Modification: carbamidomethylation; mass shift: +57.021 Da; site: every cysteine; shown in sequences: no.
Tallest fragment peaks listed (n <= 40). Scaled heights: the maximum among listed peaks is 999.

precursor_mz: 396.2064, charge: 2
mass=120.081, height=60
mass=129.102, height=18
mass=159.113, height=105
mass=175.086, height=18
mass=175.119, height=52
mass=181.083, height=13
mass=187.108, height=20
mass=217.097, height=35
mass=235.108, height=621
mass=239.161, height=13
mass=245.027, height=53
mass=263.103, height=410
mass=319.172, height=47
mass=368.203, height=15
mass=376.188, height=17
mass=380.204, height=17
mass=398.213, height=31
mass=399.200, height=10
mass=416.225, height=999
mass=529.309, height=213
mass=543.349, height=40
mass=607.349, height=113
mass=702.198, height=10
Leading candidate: DFLPSGR
Match confidence: 95%
Modifications: none; Explained intensity: 84%; Backbone bonds with an ion: 4 of 6; From protein: DNA polymerase iota (POLI, Q9UNA4); Residues: 487-493; Organism: Homo sapiens
Fragment annotation:
  416.225 y4
  235.108 a2
  263.103 b2
  529.309 y5
  120.081 F immonium
  175.119 y1
  319.172 y3
  398.213 y4-H2O
  376.188 b3
  399.200 y4-NH3

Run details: Organism(s): Homo sapiens. Digested with trypsin. Fragmentation = HCD.